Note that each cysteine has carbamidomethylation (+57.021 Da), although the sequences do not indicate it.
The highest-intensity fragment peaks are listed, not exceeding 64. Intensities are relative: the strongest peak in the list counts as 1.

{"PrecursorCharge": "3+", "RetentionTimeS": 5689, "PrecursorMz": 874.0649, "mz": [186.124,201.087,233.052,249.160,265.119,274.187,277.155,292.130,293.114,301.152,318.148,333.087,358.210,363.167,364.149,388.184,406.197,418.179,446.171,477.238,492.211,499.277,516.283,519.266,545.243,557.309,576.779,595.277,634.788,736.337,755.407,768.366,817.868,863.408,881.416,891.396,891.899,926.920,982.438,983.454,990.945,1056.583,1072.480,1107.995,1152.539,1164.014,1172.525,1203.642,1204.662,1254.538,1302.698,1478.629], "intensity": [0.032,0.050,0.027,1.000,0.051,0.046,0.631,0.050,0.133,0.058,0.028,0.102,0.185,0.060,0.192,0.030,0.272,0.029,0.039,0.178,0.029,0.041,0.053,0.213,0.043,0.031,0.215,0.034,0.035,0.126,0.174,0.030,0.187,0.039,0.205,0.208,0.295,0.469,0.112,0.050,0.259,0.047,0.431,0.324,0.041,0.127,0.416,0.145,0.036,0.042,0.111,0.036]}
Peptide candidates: {"LYEAYQAFYGFDDRPPSFYDR": "very high, 99%"}
Mods: none | Molecular formula: C124H162N28O36 | Protein's organism: Paracoccus denitrificans | Observed mass: 2619.173 Da | Order not shown by the fragments: L1-Y2, G10-D12, P15-R21
Fragment ions:
201.087 internal EA
249.160 a2
265.119 internal YE-28
277.155 b2
292.130 y4-17^2
293.114 internal YE
363.167 internal AYQ
364.149 internal YEA
388.184 b3-18
406.197 b3
477.238 b4
492.211 internal EAYQ
519.266 y8^2
576.779 y9^2
736.337 y12^2
768.366 b6
817.868 y13^2
863.408 y7-18
881.416 y7
891.396 y14^2
891.899 y14^2 iso1
926.920 y15^2
982.438 y16-17^2
990.945 y16^2
1072.480 y17^2
1107.995 y18^2
1152.539 y9
1164.014 y19-17^2
1172.525 y19^2

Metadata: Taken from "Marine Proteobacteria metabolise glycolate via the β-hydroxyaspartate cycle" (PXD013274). The sample was taken from Paracoccus denitrificans PD1222. Experimental condition: strain: PD1222; material: cells; time: mid-exponential phase; extract: SDS lysate, tryptic peptides (SP3). Peptides were generated by digestion with trypsin. MS instrument: Q Exactive.